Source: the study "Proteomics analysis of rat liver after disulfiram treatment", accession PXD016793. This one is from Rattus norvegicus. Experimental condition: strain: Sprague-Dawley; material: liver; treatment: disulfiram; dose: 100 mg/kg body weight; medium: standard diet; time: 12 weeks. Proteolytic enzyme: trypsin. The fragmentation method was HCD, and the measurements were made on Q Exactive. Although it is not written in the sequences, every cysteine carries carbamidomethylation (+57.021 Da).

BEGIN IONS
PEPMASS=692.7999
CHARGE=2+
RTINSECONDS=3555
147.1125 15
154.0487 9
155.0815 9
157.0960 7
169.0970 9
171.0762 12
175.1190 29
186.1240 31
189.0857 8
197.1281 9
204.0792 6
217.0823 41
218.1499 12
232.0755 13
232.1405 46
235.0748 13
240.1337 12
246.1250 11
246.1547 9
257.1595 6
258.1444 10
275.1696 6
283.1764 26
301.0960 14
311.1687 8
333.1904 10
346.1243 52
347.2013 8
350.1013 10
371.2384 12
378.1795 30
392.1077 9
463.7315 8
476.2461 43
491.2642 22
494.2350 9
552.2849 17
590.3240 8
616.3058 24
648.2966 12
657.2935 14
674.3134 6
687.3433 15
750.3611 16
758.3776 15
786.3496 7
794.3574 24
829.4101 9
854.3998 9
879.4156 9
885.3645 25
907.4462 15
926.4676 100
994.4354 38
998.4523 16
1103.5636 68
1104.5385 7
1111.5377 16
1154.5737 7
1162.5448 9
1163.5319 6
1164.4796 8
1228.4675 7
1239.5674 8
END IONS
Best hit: GVSM[Oxidation]DECVLCAK - high
Modified residues: oxidation on M4
Theoretical neutral mass: 1383.5833 Da
Error: +1.4 ppm
Explained intensity: 14%
Backbone bonds with an ion: 9 of 11
Source protein: Formimidoyltransferase-cyclodeaminase (Ftcd, O88618)
Protein positions: 98-109
Species: Rattus norvegicus
Assignments: 994.4354: y8, 378.1795: y3, 491.2642: y4, 750.3611: y6, 147.1125: y1, 218.1499: y2, 879.4156: y7, 590.3240: y5, 157.0960: b2
Another precursor seems to contribute: TDELPAAAPADSAR [z=2] - 175.1190: y1, 217.0823: b2, 246.1547: y2, 333.1904: y3, 346.1243: b3, 616.3058: y6, 687.3433: y7, 758.3776: y8, 829.4101: y9, 926.4676: y10